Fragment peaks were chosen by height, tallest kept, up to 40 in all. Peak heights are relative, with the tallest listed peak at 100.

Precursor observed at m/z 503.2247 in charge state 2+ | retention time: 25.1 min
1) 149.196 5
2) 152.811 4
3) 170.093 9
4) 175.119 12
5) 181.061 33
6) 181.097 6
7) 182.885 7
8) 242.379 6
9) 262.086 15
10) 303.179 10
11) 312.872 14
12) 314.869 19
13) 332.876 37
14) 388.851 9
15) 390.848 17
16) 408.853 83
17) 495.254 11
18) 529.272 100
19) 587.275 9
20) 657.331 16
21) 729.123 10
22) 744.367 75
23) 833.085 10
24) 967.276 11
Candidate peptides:
  NM(ox)SQPEQR, 99%
Modified residues: oxidation on M2
Molecular formula: C38H64N14O16S
Theoretical neutral mass: 1004.4345 Da
Error: +0.3 ppm
Matched intensity: 43%
Backbone bonds with an ion: 5 of 7
Observed mass: 1004.435 Da
Order not shown by the fragments: N1-M2, P5-E6
Peak annotations: {"y1": 175.119, "b2": 262.086, "y2": 303.179, "y4": 529.272, "y5": 657.331, "y6": 744.367}

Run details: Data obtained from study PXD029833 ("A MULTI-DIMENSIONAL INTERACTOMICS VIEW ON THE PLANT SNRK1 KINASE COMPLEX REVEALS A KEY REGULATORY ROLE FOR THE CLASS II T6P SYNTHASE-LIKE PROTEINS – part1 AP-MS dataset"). The analysed material came from Arabidopsis thaliana. Protease: trypsin.